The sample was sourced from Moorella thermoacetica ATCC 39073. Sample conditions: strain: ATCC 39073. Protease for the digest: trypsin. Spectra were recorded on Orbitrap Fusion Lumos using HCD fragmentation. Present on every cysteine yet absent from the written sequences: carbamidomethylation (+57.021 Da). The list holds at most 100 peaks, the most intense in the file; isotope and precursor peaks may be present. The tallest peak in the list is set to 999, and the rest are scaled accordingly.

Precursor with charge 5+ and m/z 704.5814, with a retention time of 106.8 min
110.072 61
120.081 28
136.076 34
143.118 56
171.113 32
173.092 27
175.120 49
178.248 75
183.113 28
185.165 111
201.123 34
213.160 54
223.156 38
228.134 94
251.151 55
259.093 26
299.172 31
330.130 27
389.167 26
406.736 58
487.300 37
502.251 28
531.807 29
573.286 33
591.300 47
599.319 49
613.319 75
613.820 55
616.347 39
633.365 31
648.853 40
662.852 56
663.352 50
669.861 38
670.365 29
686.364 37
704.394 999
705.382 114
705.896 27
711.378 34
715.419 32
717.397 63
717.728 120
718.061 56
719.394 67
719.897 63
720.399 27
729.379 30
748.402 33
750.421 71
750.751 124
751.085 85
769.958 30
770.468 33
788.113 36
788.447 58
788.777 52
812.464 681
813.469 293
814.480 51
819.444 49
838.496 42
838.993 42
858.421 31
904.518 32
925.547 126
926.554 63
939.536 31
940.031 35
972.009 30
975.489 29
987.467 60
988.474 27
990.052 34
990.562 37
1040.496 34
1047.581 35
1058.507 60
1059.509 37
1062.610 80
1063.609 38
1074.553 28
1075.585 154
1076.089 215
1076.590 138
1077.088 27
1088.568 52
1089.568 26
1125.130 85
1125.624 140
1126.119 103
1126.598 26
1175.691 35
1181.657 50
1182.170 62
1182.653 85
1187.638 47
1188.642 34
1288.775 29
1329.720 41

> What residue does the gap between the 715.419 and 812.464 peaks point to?
The two peaks differ by 97.045; this matches proline (P), residue mass 97.053.

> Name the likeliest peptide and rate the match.
#1 AGVATTDIEEAVIVGNTAMHHLLLHLPVEQLAR	very strong, 99%

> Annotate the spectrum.
175.120 is y1; 487.300 is y4; 616.347 is y5; 715.419 is y6; 812.464 is y7; 406.736 is y7++; 925.547 is y8; 1062.610 is y9; 531.807 is y9++; 1175.691 is y10; 1288.775 is y11; 769.958 is y13++; 838.496 is y14++; 939.536 is y16++; 990.052 is y17++; 1075.585 is y19++; 717.397 is y19+++; 1125.130 is y20++; 750.421 is y20+++; 1181.657 is y21++; 788.113 is y21+++; 228.134 is b3; 299.172 is b4; 729.379 is b8; 858.421 is b9; 987.467 is b10; 1058.507 is b11; 599.319 is y5-NH3; 711.378 is b8-H2O; 1040.496 is b11-H2O; 143.118 is int(VA-CO); 171.113 is int(VA); 173.092 is int(AT); 185.165 is int(VI-CO); 213.160 is int(VI); 223.156 is int(HL-CO); 251.151 is int(HL); 259.093 is int(EE); 330.130 is int(EEA); 389.167 is int(ATTD); 110.072 is H immonium; 717.728 is y19+++ iso1; 718.061 is y19+++ iso2; 750.751 is y20+++ iso1; 751.085 is y20+++ iso2; 788.447 is y21+++ iso1; 788.777 is y21+++ iso2; 813.469 is y7 iso1; 838.993 is y14++ iso1; 926.554 is y8 iso1; 940.031 is y16++ iso1; 988.474 is b10 iso1; 990.562 is y17++ iso1; 1059.509 is b11 iso1; 1063.609 is y9 iso1; 1076.089 is y19++ iso1; 1076.590 is y19++ iso2; 1077.088 is y19++ iso3; 1125.624 is y20++ iso1; 1126.119 is y20++ iso2

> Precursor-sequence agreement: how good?
Against the calculated m/z of 704.5816, the error is -0.3 ppm.

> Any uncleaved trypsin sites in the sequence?
Count: 0.

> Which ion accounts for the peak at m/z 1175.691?
The ion at m/z 1175.691 is y10, corresponding to the last 10 residues (LHLPVEQLAR), charge 1+.